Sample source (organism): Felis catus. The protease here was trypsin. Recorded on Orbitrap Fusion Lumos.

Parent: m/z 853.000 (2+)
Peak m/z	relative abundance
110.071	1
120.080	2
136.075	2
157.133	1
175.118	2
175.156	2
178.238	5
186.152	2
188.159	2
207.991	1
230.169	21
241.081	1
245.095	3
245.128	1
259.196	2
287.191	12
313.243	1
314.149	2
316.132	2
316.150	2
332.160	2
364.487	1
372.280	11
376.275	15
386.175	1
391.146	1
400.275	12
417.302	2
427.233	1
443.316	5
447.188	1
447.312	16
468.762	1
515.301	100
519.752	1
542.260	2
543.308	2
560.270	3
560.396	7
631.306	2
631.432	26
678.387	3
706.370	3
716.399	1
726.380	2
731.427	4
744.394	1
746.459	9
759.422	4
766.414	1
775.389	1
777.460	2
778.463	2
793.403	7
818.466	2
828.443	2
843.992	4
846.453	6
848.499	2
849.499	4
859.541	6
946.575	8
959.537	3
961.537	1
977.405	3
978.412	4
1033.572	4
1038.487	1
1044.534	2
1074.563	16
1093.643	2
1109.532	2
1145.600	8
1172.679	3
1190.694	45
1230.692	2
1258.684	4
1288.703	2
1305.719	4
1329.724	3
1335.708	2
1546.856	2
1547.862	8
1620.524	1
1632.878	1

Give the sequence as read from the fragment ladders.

Precursor m/z 853.000, charge 2+, neutral mass 1703.985 Da.

y series read C-terminus first; origin at water plus a proton (19.018):
y1 376.275: +357.257 = K(+229.16)
y2 447.312: +71.037 = A
y3 560.396: +113.084 = L/I
y4 631.432: +71.036 = A
y5 746.459: +115.027 = D
y6 859.541: +113.082 = L/I
y7 946.575: +87.034 = S
y8 1093.643: +147.068 = F
y9 1190.694: +97.051 = P
y10 1305.719: +115.025 = D
Gap between the last y ion and the whole peptide (MH+): 399.27 = a gap (could be A + V, or G + L/I, after taking off the terminal +229.16, in either order)

In the b series, reading runs from the N-terminus and begins at a proton (1.007):
b1 287.191: +286.184 = G with the terminal +229.16
b2 400.275: +113.084 = L/I
b3 515.301: +115.026 = D
b5 759.422: +244.121 = a gap (could be F + P, or L/I + M, in either order)
b6 846.453: +87.031 = S
b7 959.537: +113.084 = L/I
b8 1074.563: +115.026 = D
b9 1145.600: +71.037 = A
b10 1258.684: +113.084 = L/I
b11 1329.724: +71.040 = A
From the end of the b ladder to the whole peptide (MH+, less water): 357.26 = K(+229.16)

Match: [TMT6plex]-GIDPFSLDALAK[TMT6plex], calculated mass 1703.986 Da. Telling L from I takes more than these masses.

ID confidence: firm, 99%
Peak labels:
imm. F	120.080
intact tag	230.169
internal PF	245.128
a(1)	259.196
b(1)	287.191
internal PFS-18	314.149
internal SLD	316.150
internal PFS	332.160
a(2)	372.280
y(1)	376.275
b(2)	400.275
internal DPFS	447.188
y(2)	447.312
b(3)	515.301
internal PFSLD	560.270
y(3)	560.396
internal PFSLDA	631.306
y(4)	631.432
a(5)	731.427
y(5)	746.459
b(5)	759.422
b(6)-18	828.443
parent-18(2+)	843.992
b(6)	846.453
y(6)	859.541
y(7)	946.575
b(7)	959.537
b(8)	1074.563
y(8)	1093.643
b(9)	1145.600
y(9)-18	1172.679
y(9)	1190.694
a(10)	1230.692
b(10)	1258.684
y(10)-17	1288.703
y(10)	1305.719
b(11)	1329.724
Probably co-isolated: [TMT6plex]-QGQYSPM[Oxidation]AIEEQVAVIYAGVR [z=3] - y(1) 175.118, b(3) 543.308, y(6) 678.387, b(4) 706.370, y(7) 777.460, b(5) 793.403, y(8) 848.499